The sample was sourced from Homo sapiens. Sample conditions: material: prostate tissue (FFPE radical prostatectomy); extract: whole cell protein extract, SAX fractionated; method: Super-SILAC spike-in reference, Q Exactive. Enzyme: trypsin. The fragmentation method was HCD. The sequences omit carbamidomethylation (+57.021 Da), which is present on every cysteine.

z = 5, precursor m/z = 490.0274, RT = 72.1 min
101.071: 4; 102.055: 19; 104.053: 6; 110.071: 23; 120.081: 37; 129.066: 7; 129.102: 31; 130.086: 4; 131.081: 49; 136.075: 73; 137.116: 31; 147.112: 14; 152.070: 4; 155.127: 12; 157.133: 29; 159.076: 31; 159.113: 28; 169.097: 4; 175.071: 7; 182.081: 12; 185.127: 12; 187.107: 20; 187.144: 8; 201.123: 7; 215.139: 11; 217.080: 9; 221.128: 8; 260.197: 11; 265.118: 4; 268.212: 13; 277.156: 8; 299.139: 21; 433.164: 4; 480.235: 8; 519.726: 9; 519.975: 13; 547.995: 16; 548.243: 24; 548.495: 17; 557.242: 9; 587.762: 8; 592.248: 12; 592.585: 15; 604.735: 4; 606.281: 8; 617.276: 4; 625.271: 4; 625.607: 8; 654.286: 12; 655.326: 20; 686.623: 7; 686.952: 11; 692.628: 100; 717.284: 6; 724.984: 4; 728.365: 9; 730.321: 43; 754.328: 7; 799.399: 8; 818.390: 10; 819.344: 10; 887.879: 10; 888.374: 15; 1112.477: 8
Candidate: VSALN[Deamidated]SVHCEHVEDEGESRYK
How sure: leaning
Also possible: VSALNSVHCEHVEDEGESRYK as its M+1 isotope - doubtful
Deamidation and a 13C precursor both add about 1 Da.
From protein: Acetyl-CoA carboxylase 1 (ACACA, Q13085) | Neutral mass: 2445.101 Da
Assignments (top candidate): 102.055: E immonium, 110.071: H immonium, 129.102: y1-H2O, 130.086: y1-NH3, 131.081: internal SA-CO, 136.075: Y immonium, 147.112: y1, 157.133: internal AL-CO, 159.076: internal SA, 159.113: a2, 169.097: b2-H2O, 185.127: internal AL, 187.107: b2, 217.080: internal ES, 277.156: y4^2, 592.248: y14^3, 592.585: y14^3+i, 606.281: y10^2, 625.271: y15^3, 625.607: y15^3+i, 654.286: y16^3, 655.326: b7-NH3, 692.628: y17^3, 730.321: y18^3, 819.344: y13^2, 887.879: y14^2, 888.374: y14^2+i, 1112.477: y9